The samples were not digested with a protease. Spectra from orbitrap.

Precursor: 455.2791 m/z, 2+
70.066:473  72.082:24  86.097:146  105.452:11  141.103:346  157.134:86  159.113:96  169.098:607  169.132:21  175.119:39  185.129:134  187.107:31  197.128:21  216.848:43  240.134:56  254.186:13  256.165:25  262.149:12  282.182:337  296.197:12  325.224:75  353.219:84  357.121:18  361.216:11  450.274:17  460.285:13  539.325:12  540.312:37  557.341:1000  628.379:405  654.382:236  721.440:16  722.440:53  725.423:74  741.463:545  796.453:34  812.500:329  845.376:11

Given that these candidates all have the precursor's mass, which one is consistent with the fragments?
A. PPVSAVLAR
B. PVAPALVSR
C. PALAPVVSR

C, which is PALAPVVSR. The b and y ions that match come to 2 for A, 5 for B and 12 for C.

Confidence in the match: confident
Assigned peaks:
- y1, 175.119
- y2, 262.149
- y3, 361.216
- y4, 460.285
- y5, 557.341
- y6, 628.379
- y7, 741.463
- y8, 812.500
- b2, 169.098
- b3, 282.182
- b4, 353.219
- b5, 450.274
- y5-NH3, 540.312
- a2, 141.103
- a3, 254.186
- a4, 325.224
- internal AL-CO, 157.134
- internal VS-CO, 159.113
- internal PV-CO, 169.132
- internal AL, 185.129
- internal VS, 187.107
- internal PV, 197.128
- internal ALA, 256.165
- internal PVV, 296.197
- P immonium, 70.066
- V immonium, 72.082
- L/I immonium, 86.097